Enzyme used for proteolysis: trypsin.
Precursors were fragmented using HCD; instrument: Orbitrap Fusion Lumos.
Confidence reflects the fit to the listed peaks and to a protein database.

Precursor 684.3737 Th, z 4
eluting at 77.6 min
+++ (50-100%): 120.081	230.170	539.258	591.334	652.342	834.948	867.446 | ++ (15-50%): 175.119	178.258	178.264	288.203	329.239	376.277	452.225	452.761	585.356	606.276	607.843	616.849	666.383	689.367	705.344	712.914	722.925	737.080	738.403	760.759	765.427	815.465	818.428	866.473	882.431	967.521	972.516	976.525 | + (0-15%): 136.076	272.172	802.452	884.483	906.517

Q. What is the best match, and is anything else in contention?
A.
#1 [TMT6plex]-VFDFELSK[TMT6plex]EDVTTLLSYNR, probability 0.99

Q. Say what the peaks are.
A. 175.119 is y1 +R, 452.225 is y3 +YN, 539.258 is y4 +S, 652.342 is y5 +L, 765.427 is y6 +L, 866.473 is y7 +T, 967.521 is y8 +T, 329.239 is b1 +[TMT6plex]-V, 591.334 is b3 +FD, 738.403 is b4 +F, 867.446 is b5 +E, 712.914 is b8 2+ +LSK[TMT6plex], 834.948 is b10 2+ +ED, 884.483 is b11 2+ +V, 976.525 is b13-H2O 2+, 689.367 is int. SK[TMT6plex]ED, 120.081 is immonium F, 136.076 is immonium Y, 230.170 is intact tag

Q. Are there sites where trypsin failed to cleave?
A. After K8; 1 in total.